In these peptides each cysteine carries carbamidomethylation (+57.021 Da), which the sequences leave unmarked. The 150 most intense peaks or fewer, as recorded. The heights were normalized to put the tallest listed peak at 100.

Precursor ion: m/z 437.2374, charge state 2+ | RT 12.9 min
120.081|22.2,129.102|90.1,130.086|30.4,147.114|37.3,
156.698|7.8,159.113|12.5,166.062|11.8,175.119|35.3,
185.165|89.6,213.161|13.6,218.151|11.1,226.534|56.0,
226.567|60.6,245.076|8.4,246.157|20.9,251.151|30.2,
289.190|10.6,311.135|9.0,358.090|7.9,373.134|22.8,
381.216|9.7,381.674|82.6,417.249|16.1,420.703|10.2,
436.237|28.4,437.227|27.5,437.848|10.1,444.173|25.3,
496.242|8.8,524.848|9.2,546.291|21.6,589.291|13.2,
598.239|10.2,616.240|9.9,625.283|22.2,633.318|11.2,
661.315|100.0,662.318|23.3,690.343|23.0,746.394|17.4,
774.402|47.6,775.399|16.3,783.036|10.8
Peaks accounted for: y1-H2O 129.102 | y1-NH3 130.086 | y1 147.114 | a2 185.165 | b2 213.161 | y2 218.151 | y3 289.190 | internal DEQ 373.134 | y4 417.249 | internal DEQA 444.173 | y5 546.291 | y6 661.315 | y6 13C 662.318 | y7 774.402 | y7 13C 775.399
Possible sequences:
1. VLDEQAAK | 99%
PTMs: none; Error: -0.1 ppm; Intensity explained: 49%; Backbone bonds with an ion: 7 of 7; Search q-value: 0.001; Neutral mass: 872.460 Da; Order taken from the database: none

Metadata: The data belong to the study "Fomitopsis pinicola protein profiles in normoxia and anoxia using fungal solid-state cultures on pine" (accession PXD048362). Sampled organism(s): Fomitopsis pinicola. The sample was digested using trypsin. Measured on Orbitrap Exploris 480.